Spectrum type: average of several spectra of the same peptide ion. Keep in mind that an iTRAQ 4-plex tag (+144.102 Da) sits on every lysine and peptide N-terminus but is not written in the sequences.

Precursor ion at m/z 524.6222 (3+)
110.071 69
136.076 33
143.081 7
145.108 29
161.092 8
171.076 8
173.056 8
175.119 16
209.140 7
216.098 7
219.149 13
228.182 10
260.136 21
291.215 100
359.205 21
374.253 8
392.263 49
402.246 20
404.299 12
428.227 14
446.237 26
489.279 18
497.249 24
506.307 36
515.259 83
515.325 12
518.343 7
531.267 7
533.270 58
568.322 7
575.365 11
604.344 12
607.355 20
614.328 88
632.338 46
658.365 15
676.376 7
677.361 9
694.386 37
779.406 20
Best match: DVSSVFVSTNTK
Certainty: 99%
Modifications: only the fixed ones
Chemical formula: C63[13C]6H114N16[15N]2O23
Backbone bonds with an ion: 11 of 11
Fragment ions: y1 291.22 | y2 392.26 | y3 506.31 | y4 607.36 | y5 694.39 | b1 260.14 | b2 359.21 | b3 446.24 | b4 533.27 | b5 632.34 | b6 779.41 | y2-18 374.25 | y3-17 489.28 | y5-18 676.38 | y5-17 677.36 | b3-18 428.23 | b4-18 515.26 | b5-18 614.33 | a5 604.34 | internal TN 216.10 | cleaved tag 145.11

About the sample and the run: Species of origin: Plasmodium falciparum. Precursor fragmentation: HCD.